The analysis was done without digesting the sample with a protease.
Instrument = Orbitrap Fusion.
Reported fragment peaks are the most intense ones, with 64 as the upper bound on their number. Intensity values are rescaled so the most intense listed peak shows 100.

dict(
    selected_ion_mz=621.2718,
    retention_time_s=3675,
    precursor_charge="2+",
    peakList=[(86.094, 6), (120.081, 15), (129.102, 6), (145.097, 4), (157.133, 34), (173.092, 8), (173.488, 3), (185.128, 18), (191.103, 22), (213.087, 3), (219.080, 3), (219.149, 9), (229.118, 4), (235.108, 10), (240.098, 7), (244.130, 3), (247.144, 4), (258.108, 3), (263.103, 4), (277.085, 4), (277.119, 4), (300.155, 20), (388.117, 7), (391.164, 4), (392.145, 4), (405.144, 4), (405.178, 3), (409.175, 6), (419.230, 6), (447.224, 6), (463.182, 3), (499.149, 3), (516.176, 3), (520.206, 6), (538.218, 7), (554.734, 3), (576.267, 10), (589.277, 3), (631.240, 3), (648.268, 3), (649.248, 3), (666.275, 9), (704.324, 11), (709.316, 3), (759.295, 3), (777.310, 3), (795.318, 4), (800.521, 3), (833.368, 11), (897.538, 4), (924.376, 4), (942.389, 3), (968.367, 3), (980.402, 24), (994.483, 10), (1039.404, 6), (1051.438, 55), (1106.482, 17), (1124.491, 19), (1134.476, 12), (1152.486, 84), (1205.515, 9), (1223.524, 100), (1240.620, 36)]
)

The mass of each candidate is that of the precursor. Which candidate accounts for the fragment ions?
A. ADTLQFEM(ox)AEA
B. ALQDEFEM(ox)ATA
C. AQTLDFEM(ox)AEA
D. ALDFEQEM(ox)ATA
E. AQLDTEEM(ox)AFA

Answer: D, ALDFEQEM(ox)ATA.

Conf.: almost certain
Annotation:
120.081 imm(F)
157.133 a2
173.092 y2-H2O
185.128 b2
191.103 y2
219.080 int. M(ox)A
229.118 int. LD
235.108 int. DF-CO
240.098 int. EQ-H2O
244.130 y3-H2O
258.108 int. EQ
263.103 int. DF
277.085 int. EM(ox)
277.119 int. FE
300.155 b3
391.164 y4-H2O
392.145 int. DFE
405.144 int. QEM(ox)
405.178 int. FEQ
409.175 y4
419.230 a4
447.224 b4
520.206 y5-H2O
538.218 y5
576.267 b5
648.268 y6-H2O
649.248 y6-NH3
666.275 y6
704.324 b6
777.310 y7-H2O
795.318 y7
833.368 b7
924.376 y8-H2O
942.389 y8
980.402 b8
1039.404 y9-H2O
1051.438 b9
1124.491 a10
1134.476 b10-H2O
1152.486 b10